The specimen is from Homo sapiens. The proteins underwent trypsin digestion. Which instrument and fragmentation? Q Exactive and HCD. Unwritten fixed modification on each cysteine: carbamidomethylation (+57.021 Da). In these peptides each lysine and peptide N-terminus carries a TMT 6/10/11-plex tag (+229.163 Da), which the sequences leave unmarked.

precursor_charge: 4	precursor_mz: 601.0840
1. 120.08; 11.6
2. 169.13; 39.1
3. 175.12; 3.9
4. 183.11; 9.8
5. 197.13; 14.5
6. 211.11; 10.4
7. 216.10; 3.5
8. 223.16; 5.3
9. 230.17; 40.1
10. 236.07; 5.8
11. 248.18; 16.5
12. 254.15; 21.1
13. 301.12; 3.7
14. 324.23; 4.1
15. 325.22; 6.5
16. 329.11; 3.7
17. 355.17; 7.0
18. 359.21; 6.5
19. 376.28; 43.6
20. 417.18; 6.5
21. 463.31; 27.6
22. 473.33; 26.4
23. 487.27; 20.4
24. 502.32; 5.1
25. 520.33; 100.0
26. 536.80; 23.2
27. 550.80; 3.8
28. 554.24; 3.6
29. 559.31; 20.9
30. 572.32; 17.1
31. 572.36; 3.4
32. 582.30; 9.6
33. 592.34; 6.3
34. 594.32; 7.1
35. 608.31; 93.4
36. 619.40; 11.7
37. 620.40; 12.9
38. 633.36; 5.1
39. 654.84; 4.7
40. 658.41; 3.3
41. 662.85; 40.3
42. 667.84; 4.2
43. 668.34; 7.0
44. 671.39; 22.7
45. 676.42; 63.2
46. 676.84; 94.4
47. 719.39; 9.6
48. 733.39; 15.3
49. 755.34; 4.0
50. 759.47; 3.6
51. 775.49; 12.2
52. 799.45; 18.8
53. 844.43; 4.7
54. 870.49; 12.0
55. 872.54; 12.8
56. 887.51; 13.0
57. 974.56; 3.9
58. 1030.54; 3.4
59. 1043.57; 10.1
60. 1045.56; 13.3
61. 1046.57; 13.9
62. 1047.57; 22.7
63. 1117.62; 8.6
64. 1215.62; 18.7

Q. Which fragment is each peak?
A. 376.28 [y1 +K], 463.31 [y2 +S], 520.33 [y3 +G], 619.40 [y4 +V], 676.42 [y5 +G], 775.49 [y6 +V], 872.54 [y7 +P], 359.21 [b1 +E], 487.27 [b2 +Q], 671.39 [b4 +LA], 799.45 [b5 +Q], 870.49 [b6 +A], 223.16 [y2-H2O 2+], 502.32 [y3-H2O], 658.41 [y5-H2O], 1215.62 [b9-CH4SO], 572.36 [a3], 254.15 [int. PVG], 120.08 [imm F], 230.17 [intact tag]

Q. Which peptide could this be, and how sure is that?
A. EQLAQAM(+15.99)FDHIPVGVGSK
Certainty: fairly confident
Close rivals: none in contention

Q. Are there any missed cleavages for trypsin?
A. Count: 0.

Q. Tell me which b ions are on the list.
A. b1, b2, b4, b5 and b6.

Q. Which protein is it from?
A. RNA-splicing ligase RtcB homolog (RTCB, Q9Y3I0), residues 141 to 158.

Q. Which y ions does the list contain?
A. y1, y2, y3, y4, y5, y6 and y7.